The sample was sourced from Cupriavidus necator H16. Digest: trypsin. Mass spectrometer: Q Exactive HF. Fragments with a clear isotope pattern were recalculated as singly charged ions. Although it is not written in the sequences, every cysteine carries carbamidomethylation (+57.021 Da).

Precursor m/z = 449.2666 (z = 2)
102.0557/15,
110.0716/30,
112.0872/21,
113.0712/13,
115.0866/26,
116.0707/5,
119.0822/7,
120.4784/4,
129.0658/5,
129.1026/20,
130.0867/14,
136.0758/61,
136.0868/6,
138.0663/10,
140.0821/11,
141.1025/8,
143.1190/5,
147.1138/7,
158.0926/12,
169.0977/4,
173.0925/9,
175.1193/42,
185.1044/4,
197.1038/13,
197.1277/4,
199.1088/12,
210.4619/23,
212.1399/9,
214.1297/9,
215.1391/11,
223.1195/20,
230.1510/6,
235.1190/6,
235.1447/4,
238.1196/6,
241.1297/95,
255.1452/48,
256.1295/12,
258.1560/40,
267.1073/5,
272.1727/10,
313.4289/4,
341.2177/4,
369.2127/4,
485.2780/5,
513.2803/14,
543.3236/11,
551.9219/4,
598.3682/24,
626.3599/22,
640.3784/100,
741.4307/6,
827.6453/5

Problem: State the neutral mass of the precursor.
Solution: That works out to 896.519 Da: (m/z − 1.00728) × 2.

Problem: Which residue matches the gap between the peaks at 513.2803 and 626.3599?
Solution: Subtraction gives 113.0796, which matches the residue mass of leucine or isoleucine (L/I) (113.0841).

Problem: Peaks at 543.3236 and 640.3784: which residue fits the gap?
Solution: gap=97.0548; residue=proline (P); residue mass=97.0528

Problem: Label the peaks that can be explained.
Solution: y(1) (175.1193), y(2) (272.1727), y(5) (543.3236), y(6) (640.3784), b(2) (258.1560), b(5) (513.2803), b(6) (626.3599), y(1)-NH3 (158.0926), y(2)-NH3 (255.1452), b(2)-NH3 (241.1297), a(6) (598.3682), int PSA-H2O (238.1196), int PSA (256.1295), int PSAI (369.2127), Imm-R-NH3 (112.0872)

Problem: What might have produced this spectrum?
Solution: TRPSAIPR (99%)

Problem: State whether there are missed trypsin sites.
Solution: None were missed.

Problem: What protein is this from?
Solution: UvrABC system protein A (uvrA2, Q0K0W6), residues 889 to 896.

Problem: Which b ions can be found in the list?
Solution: b2, b5 and b6.

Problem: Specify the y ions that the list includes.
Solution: y1, y2, y5 and y6.